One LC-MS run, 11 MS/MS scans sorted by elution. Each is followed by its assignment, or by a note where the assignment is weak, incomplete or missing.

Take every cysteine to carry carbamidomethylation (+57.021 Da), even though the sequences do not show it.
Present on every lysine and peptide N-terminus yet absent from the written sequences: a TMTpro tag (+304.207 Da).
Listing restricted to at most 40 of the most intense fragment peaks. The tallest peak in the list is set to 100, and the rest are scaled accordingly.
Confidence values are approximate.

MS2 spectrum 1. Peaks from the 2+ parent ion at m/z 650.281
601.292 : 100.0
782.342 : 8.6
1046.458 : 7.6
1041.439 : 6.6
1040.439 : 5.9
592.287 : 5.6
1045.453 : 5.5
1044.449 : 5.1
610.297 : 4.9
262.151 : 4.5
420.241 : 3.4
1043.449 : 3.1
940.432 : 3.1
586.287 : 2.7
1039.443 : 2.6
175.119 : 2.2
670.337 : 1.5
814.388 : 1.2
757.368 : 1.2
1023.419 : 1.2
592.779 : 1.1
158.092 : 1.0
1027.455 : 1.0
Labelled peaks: 175.119 is y1 +R; 262.151 is y2 +S; 420.241 is b1 +D; 670.337 is b3 +YS; 757.368 is b4 +S; 814.388 is b5 +G; 158.092 is y1-17; 782.342 is y8-98; 940.432 is b7-98; 1027.455 is b8-98; 601.292 is prec-98^2
Suggested sequence: DYSSGGS(ph)SR
Est. probability: 95%
Other contenders: nothing close
Modifications: phosphorylation on S7; Molecular formula: C43[13C]7H80N13[15N]2O23P; Explained intensity: 71%; Protein's organism: Homo sapiens; Order not fixed by the main ion series: Y2-S3, G6-S7

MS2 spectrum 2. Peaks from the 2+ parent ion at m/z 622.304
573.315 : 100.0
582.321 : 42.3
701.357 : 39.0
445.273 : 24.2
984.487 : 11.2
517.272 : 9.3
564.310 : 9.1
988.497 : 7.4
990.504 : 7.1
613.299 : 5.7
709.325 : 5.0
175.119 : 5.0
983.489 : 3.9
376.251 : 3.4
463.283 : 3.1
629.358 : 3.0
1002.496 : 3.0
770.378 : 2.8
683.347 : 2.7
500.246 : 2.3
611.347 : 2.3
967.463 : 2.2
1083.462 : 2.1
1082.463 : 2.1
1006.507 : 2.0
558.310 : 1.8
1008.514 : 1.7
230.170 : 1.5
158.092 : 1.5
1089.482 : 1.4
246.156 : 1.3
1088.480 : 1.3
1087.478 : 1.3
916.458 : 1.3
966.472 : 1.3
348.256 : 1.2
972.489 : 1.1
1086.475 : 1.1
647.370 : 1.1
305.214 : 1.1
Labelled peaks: 175.119 is y1 +R; 246.156 is y2 +A; 517.272 is y5 +PSS; 701.357 is y7 +PS; 376.251 is b1 +A; 158.092 is y1-17; 500.246 is y5-17; 683.347 is y7-18; 770.378 is y8-98; 445.273 is b2-98; 629.358 is b4-98; 709.325 is b4-18; 348.256 is a1; 573.315 is prec-98^2; 613.299 is prec-18^2; 305.214 is cleaved tag
Suggested sequence: AS(ph)PSPSSAR
Est. probability: 98%
Other contenders: nothing close
Modifications: phosphorylation on S2; Molecular formula: C42[13C]7H84N13[15N]2O20P; Explained intensity: 65%; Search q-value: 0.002; Protein's organism: Homo sapiens; Order not fixed by the main ion series: P3-S4, P5-S7

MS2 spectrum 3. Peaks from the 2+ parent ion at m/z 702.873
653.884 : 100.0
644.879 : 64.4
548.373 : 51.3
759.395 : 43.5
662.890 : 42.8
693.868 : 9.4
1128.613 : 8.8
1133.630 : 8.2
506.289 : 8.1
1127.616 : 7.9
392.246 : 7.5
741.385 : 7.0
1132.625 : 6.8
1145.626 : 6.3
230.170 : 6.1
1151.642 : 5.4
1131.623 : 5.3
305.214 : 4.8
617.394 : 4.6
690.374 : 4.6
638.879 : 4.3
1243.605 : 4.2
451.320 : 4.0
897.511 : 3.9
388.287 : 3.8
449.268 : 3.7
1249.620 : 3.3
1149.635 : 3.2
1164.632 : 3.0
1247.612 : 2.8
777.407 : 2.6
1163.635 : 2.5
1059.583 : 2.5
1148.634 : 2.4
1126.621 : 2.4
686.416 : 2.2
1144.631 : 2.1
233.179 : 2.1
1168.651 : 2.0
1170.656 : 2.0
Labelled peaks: 451.320 is y1 +K; 548.373 is y2 +P; 392.246 is b1 +S; 449.268 is b2 +G; 506.289 is b3 +G; 690.374 is b5 +PS; 617.394 is y3-98; 759.395 is b6-98; 653.884 is prec-98^2; 693.868 is prec-18^2; 305.214 is cleaved tag
Suggested sequence: SGGPSS(ph)PK
Est. probability: 99%
Other contenders: nothing close
Modifications: phosphorylation on S6; Molecular formula: C45[13C]14H100N11[15N]4O21P; Explained intensity: 52%; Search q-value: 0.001; Protein's organism: Homo sapiens; Order not fixed by the main ion series: P4-S5

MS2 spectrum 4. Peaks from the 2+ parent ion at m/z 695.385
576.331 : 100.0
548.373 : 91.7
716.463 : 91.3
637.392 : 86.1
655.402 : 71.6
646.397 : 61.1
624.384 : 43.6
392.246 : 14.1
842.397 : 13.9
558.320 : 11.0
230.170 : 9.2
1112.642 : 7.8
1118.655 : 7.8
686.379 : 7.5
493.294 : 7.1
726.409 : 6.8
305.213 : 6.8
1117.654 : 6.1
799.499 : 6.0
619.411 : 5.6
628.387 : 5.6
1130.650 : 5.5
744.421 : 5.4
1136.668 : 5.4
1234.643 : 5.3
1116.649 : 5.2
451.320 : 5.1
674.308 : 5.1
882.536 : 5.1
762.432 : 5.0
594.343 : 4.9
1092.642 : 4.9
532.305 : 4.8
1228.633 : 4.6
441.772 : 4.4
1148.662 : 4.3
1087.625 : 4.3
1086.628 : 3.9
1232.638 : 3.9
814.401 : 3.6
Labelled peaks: 451.320 is y1 +K; 548.373 is y2 +P; 619.411 is y3 +A; 716.463 is y4 +P; 392.246 is b1 +S; 493.294 is b2 +T; 674.308 is b3 +T(ph); 842.397 is b5 +PA; 799.499 is y5-98; 576.331 is b3-98; 744.421 is b5-98; 814.401 is a5; 646.397 is prec-98^2; 686.379 is prec-18^2; 305.213 is cleaved tag
Suggested sequence: STT(ph)PAPK
Est. probability: 98%
Other contenders: nothing close
Modifications: phosphorylation on T3; Molecular formula: C46[13C]14H103N10[15N]4O20P; Explained intensity: 56%; Protein's organism: Homo sapiens; Order not fixed by the main ion series: none

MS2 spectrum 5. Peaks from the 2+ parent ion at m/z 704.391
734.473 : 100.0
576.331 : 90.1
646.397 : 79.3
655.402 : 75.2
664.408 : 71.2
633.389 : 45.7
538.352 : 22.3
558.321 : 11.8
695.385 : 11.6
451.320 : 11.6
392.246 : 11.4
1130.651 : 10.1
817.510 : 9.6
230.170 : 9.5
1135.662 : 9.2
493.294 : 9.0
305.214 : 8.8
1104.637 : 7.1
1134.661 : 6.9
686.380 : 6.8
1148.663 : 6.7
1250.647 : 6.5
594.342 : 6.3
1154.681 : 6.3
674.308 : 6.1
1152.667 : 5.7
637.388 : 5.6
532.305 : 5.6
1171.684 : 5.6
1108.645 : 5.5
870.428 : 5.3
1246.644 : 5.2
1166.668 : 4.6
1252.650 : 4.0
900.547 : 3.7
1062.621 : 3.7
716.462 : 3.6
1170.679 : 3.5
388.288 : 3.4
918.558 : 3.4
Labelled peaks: 451.320 is y1 +K; 538.352 is y2 +S; 734.473 is y4 +PV; 392.246 is b1 +S; 493.294 is b2 +T; 674.308 is b3 +T(ph); 870.428 is b5 +PV; 716.462 is y4-18; 817.510 is y5-98; 918.558 is y6-98; 576.331 is b3-98; 655.402 is prec-98^2; 695.385 is prec-18^2; 305.214 is cleaved tag
Suggested sequence: STT(ph)PVSK
Est. probability: 95%
Other contenders: nothing close
Modifications: phosphorylation on T3; Molecular formula: C46[13C]14H105N10[15N]4O21P; Explained intensity: 52%; Order not fixed by the main ion series: P4-V5

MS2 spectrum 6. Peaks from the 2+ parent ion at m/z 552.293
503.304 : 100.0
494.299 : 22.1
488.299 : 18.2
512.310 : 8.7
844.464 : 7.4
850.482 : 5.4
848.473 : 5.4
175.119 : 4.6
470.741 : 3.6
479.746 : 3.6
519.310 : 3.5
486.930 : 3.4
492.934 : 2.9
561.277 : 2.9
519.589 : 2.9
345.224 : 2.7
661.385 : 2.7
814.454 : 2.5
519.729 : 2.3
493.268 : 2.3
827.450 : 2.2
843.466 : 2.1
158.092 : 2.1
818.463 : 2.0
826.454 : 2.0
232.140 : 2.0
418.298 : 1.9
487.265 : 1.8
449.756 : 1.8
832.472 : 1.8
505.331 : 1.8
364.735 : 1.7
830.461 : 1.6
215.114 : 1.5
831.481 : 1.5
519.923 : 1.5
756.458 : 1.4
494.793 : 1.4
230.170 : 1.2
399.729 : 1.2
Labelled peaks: 175.119 is y1 +R; 232.140 is y2 +G; 345.224 is y3 +L; 418.298 is b1 +I; 505.331 is b2 +S; 158.092 is y1-17; 215.114 is y2-17; 661.385 is b4-98; 503.304 is prec-98^2
Suggested sequence: ISSS(ph)LGR
Est. probability: 50%
Other contenders: LSS(ph)SLGR, 30%; LSSS(ph)LGR, 15%

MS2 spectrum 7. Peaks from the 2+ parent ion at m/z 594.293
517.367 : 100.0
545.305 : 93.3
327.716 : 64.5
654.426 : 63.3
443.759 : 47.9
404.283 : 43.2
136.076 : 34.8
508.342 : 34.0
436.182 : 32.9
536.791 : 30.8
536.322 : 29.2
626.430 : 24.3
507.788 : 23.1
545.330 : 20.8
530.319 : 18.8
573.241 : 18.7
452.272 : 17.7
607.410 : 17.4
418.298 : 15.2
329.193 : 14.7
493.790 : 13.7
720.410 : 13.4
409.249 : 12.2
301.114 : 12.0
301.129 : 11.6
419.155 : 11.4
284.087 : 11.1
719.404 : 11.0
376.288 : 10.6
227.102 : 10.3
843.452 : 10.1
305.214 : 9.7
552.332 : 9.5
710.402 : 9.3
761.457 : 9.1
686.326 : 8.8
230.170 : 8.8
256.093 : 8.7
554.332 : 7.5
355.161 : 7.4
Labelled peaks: 404.283 is b1 +V; 517.367 is b2 +L; 654.426 is b3 +H; 409.249 is b4^2 +Y; 436.182 is y4-98; 573.241 is y5-98; 686.326 is y6-98; 443.759 is b5-98^2; 507.788 is b6-98^2; 376.288 is a1; 626.430 is a3; 545.305 is prec-98^2; 301.129 is int. HY; 136.076 is imm Y; 305.214 is cleaved tag
Suggested sequence: VLHYS(ph)QG
Est. probability: 99%
Other contenders: nothing close
Modifications: phosphorylation on S5; Molecular formula: C44[13C]7H80N11[15N]2O17P; Explained intensity: 56%; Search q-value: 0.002; Protein's organism: Homo sapiens; Order not fixed by the main ion series: S5-G7

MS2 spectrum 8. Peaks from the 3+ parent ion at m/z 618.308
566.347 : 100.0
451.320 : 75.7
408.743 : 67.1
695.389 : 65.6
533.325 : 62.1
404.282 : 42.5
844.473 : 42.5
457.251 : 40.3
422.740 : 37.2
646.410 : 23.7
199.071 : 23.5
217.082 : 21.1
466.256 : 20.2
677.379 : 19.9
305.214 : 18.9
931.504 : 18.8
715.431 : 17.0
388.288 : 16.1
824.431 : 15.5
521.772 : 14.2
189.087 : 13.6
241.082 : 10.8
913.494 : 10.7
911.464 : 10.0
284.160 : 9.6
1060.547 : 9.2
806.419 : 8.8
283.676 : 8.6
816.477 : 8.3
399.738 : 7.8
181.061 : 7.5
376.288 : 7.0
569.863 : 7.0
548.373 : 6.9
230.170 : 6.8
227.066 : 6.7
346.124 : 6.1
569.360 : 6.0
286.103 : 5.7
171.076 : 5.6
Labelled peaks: 451.320 is y1 +K; 566.347 is y2 +D; 283.676 is y2^2; 695.389 is y3 +E; 824.431 is y4 +E; 911.464 is y5 +S; 404.282 is b1 +V; 533.325 is b2 +E; 646.410 is b3 +L; 677.379 is y3-18; 806.419 is y4-18; 715.431 is b4-98; 844.473 is b5-98; 931.504 is b6-98; 1060.547 is b7-98; 376.288 is a1; 189.087 is int. ES-28; 199.071 is int. ES-18; 217.082 is int. ES; 346.124 is int. ESE; 305.214 is cleaved tag
Suggested sequence: VELS(ph)ESEEDK
Est. probability: 99%
Other contenders: nothing close
Modifications: phosphorylation on S4; Molecular formula: C63[13C]14H128N13[15N]4O32P; Explained intensity: 67%; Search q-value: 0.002; Protein's organism: Homo sapiens; Order not fixed by the main ion series: S4-E5

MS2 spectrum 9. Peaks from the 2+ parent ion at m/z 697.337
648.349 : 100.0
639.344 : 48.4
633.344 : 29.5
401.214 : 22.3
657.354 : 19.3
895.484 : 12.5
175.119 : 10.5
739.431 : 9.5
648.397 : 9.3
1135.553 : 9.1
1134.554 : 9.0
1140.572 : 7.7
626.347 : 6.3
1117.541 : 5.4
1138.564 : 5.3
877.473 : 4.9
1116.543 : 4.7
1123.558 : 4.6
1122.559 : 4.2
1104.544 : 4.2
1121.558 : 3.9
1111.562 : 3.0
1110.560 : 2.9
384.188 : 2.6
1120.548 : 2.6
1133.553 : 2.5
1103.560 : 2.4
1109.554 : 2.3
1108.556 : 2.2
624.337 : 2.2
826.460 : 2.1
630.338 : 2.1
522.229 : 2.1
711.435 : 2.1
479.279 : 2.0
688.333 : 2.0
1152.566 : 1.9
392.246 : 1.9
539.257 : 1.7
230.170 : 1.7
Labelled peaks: 175.119 is y1 +R; 401.214 is y3 +PE; 392.246 is b1 +S; 479.279 is b2 +S; 626.347 is b3 +F; 739.431 is b4 +L; 826.460 is b5 +S; 384.188 is y3-17; 895.484 is b6-98; 711.435 is a4; 648.349 is prec-98^2; 688.333 is prec-18^2
Suggested sequence: SSFLSS(ph)PER
Est. probability: 98%
Other contenders: nothing close
Modifications: phosphorylation on S6; Molecular formula: C51[13C]7H94N13[15N]2O22P; Explained intensity: 47%; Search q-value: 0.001; Protein's organism: Homo sapiens; Order not fixed by the main ion series: P7-E8

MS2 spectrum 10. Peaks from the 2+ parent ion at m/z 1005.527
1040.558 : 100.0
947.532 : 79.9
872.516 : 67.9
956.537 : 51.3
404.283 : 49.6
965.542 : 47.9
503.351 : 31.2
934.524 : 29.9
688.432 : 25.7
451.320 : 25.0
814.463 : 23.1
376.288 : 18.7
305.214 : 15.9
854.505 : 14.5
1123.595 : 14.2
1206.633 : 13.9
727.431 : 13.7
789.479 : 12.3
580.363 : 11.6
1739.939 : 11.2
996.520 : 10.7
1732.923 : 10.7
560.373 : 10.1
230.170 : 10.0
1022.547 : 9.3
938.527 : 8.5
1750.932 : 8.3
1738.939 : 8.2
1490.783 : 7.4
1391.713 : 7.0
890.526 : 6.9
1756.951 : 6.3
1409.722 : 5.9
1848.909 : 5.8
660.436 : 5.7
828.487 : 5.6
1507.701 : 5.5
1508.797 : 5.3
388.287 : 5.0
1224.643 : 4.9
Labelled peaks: 451.320 is y1 +K; 580.363 is y2 +E; 727.431 is y3 +F; 814.463 is y4 +S; 1040.558 is y6 +PE; 1507.701 is y10; 404.283 is b1 +V; 503.351 is b2 +V; 560.373 is b3 +G; 688.432 is b4 +Q; 789.479 is b5 +T; 1022.547 is y6-18; 1123.595 is y7-98; 1224.643 is y8-98; 1409.722 is y10-98; 1508.797 is y11-98; 872.516 is b6-98; 376.288 is a1; 660.436 is a4; 956.537 is prec-98^2; 996.520 is prec-18^2; 305.214 is cleaved tag
Suggested sequence: VVGQTT(ph)PESFEK
Est. probability: 99%
Other contenders: nothing close
Modifications: phosphorylation on T6; Molecular formula: C74[13C]14H143N16[15N]4O30P; Explained intensity: 64%; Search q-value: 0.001; Protein's organism: Homo sapiens; Order not fixed by the main ion series: P7-E8

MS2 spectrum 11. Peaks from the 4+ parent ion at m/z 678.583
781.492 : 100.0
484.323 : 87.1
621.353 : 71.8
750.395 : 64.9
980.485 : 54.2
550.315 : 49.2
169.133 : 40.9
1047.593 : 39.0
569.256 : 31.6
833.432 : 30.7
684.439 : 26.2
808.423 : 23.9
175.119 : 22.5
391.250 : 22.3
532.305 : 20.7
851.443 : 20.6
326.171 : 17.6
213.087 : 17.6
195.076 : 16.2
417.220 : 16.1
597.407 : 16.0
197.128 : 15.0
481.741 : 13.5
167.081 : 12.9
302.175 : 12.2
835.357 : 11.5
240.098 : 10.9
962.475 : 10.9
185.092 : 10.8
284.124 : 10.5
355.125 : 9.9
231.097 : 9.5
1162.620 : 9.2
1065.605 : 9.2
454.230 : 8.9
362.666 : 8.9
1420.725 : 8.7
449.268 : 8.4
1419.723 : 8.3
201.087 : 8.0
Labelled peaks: 175.119 is y1 +R; 484.323 is y4 +PLV; 597.407 is y5 +L; 684.439 is y6 +S; 781.492 is y7 +P; 391.250 is y7^2; 449.268 is b2 +SG; 550.315 is b3 +T; 621.353 is b4 +A; 750.395 is b5 +E; 851.443 is b6 +T; 980.485 is b7 +E; 1065.605 is y10-98; 532.305 is b3-18; 833.432 is b6-18; 962.475 is b7-18; 167.081 is int. PS-18; 169.133 is int. PV-28; 185.092 is int. PS; 197.128 is int. PV; 201.087 is int. AE; 213.087 is int. ET-18; 231.097 is int. ET; 326.171 is int. EPV; 454.230 is int. PVEQ; 569.256 is int. PVEQD
Suggested sequence: SGTAETEPVEQDS(ph)SQPSLPLVR
Est. probability: 50%
Other contenders: SGTAETEPVEQDSS(ph)QPSLPLVR, 45%
The site of the modification is ambiguous.
Protein's organism: Homo sapiens

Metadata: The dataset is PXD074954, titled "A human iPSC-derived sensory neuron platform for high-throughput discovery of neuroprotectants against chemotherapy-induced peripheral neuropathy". Derived from Homo sapiens. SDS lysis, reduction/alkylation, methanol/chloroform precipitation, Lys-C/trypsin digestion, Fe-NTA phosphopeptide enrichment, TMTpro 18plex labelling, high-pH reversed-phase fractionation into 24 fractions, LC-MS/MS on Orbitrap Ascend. Conditions of this sample: run type: fraction series; extract: Fe-NTA phosphopeptide enrichment; fraction: 20. Peptides were produced with trypsin as the protease. Instrument = Orbitrap Ascend; fragmentation = HCD.